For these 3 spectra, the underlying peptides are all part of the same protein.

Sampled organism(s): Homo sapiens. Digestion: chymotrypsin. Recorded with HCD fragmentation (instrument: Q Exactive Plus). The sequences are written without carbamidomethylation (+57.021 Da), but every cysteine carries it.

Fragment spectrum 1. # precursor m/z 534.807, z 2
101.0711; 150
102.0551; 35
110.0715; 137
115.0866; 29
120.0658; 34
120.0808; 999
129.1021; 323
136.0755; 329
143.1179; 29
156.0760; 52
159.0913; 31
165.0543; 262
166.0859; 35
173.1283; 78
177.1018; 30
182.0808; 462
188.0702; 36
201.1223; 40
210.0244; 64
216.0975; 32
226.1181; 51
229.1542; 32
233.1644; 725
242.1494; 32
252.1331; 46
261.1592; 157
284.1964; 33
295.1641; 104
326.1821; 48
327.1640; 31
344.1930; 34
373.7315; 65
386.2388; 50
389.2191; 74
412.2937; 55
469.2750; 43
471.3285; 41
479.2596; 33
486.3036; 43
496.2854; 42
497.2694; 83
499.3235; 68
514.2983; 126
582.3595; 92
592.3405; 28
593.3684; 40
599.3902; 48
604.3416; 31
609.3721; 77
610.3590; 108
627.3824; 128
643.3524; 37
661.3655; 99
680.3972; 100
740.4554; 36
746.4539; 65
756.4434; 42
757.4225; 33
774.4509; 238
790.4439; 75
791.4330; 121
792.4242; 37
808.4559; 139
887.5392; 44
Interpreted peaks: 182.0808: y1, 295.1641: y2, 593.3684: y5, 680.3972: y6, 808.4559: y7, 261.1592: b2, 389.2191: b3, 604.3416: b5, 661.3655: b6, 774.4509: b7, 887.5392: b8, 790.4439: y7-H2O, 791.4330: y7-NH3, 643.3524: b6-H2O, 756.4434: b7-H2O, 757.4225: b7-NH3, 233.1644: a2, 746.4539: a7, 216.0975: int. QS, 242.1494: int. LQ, 284.1964: int. GII, 326.1821: int. QSK-H2O, 344.1930: int. QSK, 386.2388: int. SKGI, 412.2937: int. KGII, 101.0711: imm Q, 120.0808: imm F, 136.0755: imm Y
Hits:
  FLQSKGIIY - confident

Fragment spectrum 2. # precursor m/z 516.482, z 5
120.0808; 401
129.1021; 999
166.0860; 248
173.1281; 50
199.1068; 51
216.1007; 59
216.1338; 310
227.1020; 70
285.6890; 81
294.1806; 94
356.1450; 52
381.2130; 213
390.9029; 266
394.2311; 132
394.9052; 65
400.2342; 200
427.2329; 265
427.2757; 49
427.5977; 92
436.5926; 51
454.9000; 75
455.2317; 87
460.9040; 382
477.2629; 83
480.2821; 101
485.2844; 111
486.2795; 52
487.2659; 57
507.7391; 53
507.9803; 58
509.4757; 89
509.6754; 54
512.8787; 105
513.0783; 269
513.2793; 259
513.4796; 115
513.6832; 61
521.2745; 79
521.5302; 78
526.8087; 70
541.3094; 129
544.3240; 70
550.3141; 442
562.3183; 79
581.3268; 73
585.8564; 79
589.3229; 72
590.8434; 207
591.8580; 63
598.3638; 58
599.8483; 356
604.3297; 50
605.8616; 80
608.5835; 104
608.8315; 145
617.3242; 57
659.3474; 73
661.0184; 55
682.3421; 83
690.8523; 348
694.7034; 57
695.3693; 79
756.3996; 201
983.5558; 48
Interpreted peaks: 166.0860: y1, 294.1806: y2, 381.2130: y3, 480.2821: y4, 581.3268: y5, 695.3693: y6, 513.2793: y9++, 690.8523: y12++, 460.9040: y12+++, 661.0184: y18+++, 485.2844: b4, 598.3638: b5, 550.3141: b10++, 599.8483: b11++, 400.2342: b11+++, 682.3421: y12-NH3++, 427.2329: b8-NH3++, 477.2629: b9-H2O++, 541.3094: b10-H2O++, 590.8434: b11-H2O++, 512.8787: parent-H2O^5, 513.0783: parent-NH3^5, 199.1068: int. PE-CO, 216.1338: int. SK, 227.1020: int. PE, 356.1450: int. PEE, 120.0808: imm F
Hits:
  ERAKISQGTKVPEEKTTNTVSKF - confident

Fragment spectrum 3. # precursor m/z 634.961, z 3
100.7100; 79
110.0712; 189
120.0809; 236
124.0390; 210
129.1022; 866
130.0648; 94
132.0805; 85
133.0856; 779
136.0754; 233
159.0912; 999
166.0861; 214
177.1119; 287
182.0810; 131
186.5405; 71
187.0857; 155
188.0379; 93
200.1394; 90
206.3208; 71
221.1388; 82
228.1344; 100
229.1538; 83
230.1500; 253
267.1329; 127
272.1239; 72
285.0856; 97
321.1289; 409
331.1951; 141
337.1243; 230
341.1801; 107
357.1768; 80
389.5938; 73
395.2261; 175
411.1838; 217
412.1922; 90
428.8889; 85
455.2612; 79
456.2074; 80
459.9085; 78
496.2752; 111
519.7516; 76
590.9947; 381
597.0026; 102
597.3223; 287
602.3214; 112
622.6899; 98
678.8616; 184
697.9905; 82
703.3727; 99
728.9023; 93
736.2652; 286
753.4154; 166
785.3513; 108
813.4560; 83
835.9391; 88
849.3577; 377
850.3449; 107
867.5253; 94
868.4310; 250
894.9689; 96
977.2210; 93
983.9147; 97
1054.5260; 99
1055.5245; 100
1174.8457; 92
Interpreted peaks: 166.0861: y1, 267.1329: y2, 395.2261: y3, 496.2752: y4, 597.3223: y5, 753.4154: y7, 868.4310: y8, 1054.5260: y9, 736.2652: b6, 849.3577: b7, 272.1239: int. DGV, 331.1951: int. TTK, 357.1768: int. ENI, 120.0809: imm F, 159.0912: imm W, 1055.5245: y9 iso1
Hits:
  GM[Oxidation]CKENIWDGVTTKTF - confident

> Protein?
Protein kinase C beta type (PRKCB, P05771).

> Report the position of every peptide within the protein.
ERAKISQGTKVPEEKTTNTVSKF (306-328), FLQSKGIIY (456-464), GMCKENIWDGVTTKTF (486-501).

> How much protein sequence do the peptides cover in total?
48 of 671 residues (7%).